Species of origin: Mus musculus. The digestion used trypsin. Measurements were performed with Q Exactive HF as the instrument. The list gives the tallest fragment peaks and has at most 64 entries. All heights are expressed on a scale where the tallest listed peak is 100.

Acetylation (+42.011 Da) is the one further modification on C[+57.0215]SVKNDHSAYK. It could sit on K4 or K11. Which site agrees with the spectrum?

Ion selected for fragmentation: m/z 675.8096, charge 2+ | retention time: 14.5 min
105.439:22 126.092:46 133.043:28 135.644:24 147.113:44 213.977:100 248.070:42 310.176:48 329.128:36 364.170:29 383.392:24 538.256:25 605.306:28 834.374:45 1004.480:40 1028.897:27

The site is K4, that is, C[+57.0215]SVK[+42.0106]NDHSAYK. It is K4, and not K11, that fits y1 at 147.113, y2 at 310.176 and y7 at 834.374.

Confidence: 0.99
What each peak is: imm. K(ac)-NH3 at 126.092; a1 at 133.043; y1 at 147.113; b2 at 248.070; y2 at 310.176; b3-H2O at 329.128; y5 at 605.306; y7 at 834.374; y8 at 1004.480